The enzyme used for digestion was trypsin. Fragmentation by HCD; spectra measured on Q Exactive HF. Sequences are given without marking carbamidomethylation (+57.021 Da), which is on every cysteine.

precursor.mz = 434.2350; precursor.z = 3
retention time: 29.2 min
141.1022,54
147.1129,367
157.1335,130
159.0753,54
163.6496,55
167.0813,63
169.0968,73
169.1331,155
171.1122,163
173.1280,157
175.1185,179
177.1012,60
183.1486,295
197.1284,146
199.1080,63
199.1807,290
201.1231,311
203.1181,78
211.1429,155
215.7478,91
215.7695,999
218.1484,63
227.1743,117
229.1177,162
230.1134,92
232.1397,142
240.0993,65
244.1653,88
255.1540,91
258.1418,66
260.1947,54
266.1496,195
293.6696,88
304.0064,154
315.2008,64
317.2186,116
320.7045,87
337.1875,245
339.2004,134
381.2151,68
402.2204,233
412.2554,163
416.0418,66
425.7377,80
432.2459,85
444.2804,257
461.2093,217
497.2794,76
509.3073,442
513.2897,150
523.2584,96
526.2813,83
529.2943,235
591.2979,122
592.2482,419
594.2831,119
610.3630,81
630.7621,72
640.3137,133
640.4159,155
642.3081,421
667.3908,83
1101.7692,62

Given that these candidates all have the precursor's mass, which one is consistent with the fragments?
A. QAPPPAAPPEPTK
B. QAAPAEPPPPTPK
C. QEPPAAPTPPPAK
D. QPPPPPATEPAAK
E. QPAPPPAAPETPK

Option C, QEPPAAPTPPPAK. How many b and y ions does each candidate match? 1 for A, 2 for B, 9 for C, 3 for D and 2 for E.

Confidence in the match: confident
What each peak is:
mz,ion
509.31,y5+
147.11,y1+
201.12,y2-NH3+
337.19,int(PPAA)
266.15,int(PPA)
412.26,y4+
513.29,y11-H2O++
594.28,b6+
523.26,b5+
230.11,a2+
255.15,y5++
610.36,y6+
381.22,y8-NH3++
240.10,b2-H2O+
315.20,y3+
218.15,y2+